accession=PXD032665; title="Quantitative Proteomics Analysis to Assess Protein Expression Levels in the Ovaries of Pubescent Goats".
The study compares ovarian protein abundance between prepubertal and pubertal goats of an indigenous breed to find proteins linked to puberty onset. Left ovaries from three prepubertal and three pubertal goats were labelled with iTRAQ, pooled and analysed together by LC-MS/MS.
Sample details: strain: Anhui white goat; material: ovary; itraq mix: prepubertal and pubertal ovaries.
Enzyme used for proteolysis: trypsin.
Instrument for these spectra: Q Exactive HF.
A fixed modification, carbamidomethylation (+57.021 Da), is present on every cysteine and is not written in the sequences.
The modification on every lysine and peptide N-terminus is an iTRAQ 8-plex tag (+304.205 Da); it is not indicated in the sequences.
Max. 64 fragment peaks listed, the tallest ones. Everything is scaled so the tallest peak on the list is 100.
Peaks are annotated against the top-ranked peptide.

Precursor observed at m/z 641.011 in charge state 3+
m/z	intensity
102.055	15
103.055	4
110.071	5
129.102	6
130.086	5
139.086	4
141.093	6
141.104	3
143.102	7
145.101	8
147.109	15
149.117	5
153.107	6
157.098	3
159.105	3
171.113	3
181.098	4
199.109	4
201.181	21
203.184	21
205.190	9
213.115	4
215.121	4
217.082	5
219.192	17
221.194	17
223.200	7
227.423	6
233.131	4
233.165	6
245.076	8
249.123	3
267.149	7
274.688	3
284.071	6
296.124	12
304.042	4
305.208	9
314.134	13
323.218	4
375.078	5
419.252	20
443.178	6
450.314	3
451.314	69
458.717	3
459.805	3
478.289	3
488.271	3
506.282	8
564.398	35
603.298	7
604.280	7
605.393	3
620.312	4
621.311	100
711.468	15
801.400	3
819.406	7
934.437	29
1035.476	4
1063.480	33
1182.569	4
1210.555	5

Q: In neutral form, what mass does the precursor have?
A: Applying (m/z − 1.00728) × 3 yields 1920.011 Da.

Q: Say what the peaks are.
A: 451.314 is y1, 564.398 is y2, 711.468 is y3, 419.252 is b1, 506.282 is b2, 621.311 is b3, 819.406 is b5, 934.437 is b6, 1063.480 is b7, 1210.555 is b8, 488.271 is b2-H2O, 603.298 is b3-H2O, 604.280 is b3-NH3, 801.400 is b5-H2O, 478.289 is a2, 1035.476 is a7, 217.082 is internal TD, 245.076 is internal DE, 296.124 is internal DPT-H2O, 314.134 is internal DPT, 102.055 is Imm-E, 305.208 is cleaved tag

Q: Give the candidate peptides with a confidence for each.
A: NSDPTDEFFLK - secure, 99%

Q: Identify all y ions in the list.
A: y1, y2 and y3.

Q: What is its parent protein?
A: Collagen alpha-3(VI) chain (A0A8C2RV80), residues 1678 to 1688 (shared; other genes: 9).